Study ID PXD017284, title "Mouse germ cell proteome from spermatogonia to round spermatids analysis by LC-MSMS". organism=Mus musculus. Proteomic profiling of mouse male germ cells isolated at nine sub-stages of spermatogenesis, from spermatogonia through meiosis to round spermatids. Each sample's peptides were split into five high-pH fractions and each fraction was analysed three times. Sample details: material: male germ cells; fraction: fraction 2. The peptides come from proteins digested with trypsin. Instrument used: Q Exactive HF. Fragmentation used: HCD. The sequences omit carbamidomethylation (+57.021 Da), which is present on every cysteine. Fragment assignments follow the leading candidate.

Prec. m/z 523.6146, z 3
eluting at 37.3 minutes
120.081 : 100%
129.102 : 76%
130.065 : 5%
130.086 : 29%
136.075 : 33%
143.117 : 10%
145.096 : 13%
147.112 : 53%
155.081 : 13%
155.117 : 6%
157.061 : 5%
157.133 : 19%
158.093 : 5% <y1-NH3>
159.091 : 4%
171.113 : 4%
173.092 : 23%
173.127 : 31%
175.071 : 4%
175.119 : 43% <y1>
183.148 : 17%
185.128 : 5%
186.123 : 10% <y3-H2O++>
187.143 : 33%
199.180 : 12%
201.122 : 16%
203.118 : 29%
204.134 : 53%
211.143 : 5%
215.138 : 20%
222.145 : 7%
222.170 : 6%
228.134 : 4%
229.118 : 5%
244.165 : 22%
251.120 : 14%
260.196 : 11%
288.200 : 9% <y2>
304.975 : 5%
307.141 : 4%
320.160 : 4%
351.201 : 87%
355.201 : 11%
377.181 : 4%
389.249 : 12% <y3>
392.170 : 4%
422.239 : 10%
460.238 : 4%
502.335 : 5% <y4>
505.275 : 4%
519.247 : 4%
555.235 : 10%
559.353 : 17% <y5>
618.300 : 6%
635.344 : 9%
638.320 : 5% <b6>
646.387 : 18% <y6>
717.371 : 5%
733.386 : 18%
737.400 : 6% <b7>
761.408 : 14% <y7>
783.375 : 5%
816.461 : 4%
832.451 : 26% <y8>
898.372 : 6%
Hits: {"KHLSDGVADSGLTLR": "very high"}
Formula: C66H113N21O23
Calculated monoisotopic mass: 1567.8318 Da
Precursor error: -6.3 ppm
Explained intensity: 16%
Cleavages seen: 9 of 14
From protein: Mitochondrial Rho GTPase 1 (Rhot1, Q8BG51)
Protein positions: 248-262
Taxon: Mus musculus